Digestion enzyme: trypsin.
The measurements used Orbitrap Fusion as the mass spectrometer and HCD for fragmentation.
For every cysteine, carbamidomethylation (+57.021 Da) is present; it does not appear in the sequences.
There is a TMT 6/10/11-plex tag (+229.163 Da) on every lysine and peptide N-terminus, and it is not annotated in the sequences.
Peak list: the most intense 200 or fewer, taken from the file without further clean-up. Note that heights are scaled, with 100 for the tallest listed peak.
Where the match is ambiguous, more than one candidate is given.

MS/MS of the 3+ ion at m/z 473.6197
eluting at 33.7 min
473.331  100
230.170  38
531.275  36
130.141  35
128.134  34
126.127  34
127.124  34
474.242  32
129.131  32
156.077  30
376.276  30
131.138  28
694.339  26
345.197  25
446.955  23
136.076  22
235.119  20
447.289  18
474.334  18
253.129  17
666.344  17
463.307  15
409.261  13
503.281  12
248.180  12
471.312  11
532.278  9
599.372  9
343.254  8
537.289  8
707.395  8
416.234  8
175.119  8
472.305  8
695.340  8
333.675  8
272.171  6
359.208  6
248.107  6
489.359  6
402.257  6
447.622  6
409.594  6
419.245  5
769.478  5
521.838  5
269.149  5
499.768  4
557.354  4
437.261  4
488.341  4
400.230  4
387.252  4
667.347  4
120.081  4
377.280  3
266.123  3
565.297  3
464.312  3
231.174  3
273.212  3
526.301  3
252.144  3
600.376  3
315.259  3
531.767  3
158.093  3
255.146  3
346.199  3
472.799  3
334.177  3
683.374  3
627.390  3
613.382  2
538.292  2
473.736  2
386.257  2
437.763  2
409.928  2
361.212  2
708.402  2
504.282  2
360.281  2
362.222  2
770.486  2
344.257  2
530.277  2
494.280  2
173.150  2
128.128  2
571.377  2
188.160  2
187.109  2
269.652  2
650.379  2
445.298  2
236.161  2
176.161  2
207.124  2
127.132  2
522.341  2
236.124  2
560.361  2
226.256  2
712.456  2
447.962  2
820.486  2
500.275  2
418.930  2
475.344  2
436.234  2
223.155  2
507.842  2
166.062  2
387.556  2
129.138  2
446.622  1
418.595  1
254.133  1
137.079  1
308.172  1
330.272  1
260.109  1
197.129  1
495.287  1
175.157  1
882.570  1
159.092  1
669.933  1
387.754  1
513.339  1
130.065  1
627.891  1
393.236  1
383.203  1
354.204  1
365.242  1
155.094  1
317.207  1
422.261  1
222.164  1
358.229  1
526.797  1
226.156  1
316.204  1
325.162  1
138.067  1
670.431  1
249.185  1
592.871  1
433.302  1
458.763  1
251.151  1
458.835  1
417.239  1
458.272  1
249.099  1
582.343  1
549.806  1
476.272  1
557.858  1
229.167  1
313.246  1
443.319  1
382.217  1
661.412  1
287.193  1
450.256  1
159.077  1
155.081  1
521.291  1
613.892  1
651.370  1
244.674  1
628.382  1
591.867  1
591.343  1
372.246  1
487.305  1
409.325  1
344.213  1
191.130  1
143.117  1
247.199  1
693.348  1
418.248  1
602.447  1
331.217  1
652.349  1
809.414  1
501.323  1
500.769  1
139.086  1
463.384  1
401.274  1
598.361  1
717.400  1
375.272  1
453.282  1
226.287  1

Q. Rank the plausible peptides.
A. LQQLGLHQPR (very high, 99%)

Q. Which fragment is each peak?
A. 126.127: reporter, 127.124: reporter, 127.132: reporter, 128.128: reporter, 128.134: reporter, 129.131: reporter, 129.138: reporter, 130.141: reporter, 131.138: reporter, 158.093: y1-NH3, 175.119: y1, 230.170: cleaved tag, 231.174: cleaved tag 13C, 255.146: y2-NH3, 269.149: y4^2+, 269.652: y4^2+ 13C, 272.171: y2, 315.259: a1, 343.254: b1, 344.257: b1 13C, 354.204: y6^2+, 382.217: y3-H2O, 383.203: y3-NH3, 400.230: y3, 443.319: a2, 471.312: b2, 537.289: y4, 538.292: y4 13C, 571.377: a3, 582.343: b3-NH3, 599.372: b3, 600.376: b3 13C, 650.379: y5, 707.395: y6, 708.402: y6 13C, 712.456: b4, 769.478: b5, 770.486: b5 13C, 820.486: y7, 882.570: b6